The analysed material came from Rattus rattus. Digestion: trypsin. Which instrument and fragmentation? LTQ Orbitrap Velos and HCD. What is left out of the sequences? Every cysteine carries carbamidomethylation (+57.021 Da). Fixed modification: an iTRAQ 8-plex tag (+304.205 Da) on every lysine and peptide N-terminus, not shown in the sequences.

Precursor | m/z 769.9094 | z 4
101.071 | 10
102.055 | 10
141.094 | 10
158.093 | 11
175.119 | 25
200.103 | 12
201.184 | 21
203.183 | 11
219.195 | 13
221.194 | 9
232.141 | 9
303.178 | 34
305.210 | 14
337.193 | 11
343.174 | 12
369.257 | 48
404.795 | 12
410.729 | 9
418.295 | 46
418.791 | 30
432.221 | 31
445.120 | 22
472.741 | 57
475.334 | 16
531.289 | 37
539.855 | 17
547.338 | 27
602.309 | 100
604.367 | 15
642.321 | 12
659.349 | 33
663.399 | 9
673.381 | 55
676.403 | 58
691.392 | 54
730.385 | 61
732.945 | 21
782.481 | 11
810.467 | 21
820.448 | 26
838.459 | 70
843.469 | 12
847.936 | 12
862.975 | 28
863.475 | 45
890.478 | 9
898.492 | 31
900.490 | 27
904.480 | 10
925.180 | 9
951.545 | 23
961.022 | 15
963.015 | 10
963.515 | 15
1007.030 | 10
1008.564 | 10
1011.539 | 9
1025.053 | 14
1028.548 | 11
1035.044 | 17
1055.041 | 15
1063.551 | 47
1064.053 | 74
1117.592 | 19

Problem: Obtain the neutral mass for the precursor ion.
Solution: That works out to 3075.608 Da: (m/z − 1.00728) × 4.

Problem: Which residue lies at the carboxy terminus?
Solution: R (arginine).

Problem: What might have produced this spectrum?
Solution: LEGSFLGGSEAGERLLQQGLAQVEAGR [near certain, 99%]

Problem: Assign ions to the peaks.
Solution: 175.119 (y1), 232.141 (y2), 303.178 (y3), 432.221 (y4), 531.289 (y5), 659.349 (y6), 730.385 (y7), 843.469 (y8), 900.490 (y9), 1028.548 (y10), 862.975 (y16^2), 898.492 (y17^2), 963.015 (y18^2), 1035.044 (y20^2), 1063.551 (y21^2), 418.295 (b1), 547.338 (b2), 604.367 (b3), 691.392 (b4), 838.459 (b5), 951.545 (b6), 1008.564 (b7), 847.936 (b14^2), 904.480 (b15^2), 961.022 (b16^2), 1025.053 (b17^2), 1117.592 (b19^2), 158.093 (y1-NH3), 1055.041 (y21-NH3^2), 673.381 (b4-H2O), 820.448 (b5-H2O), 663.399 (a4), 810.467 (a5), 200.103 (internal AQ), 343.174 (internal GER), 101.071 (imm Q), 102.055 (imm E), 305.210 (tag ion), 863.475 (y16^2 iso1), 963.515 (y18^2 iso1), 1064.053 (y21^2 iso1)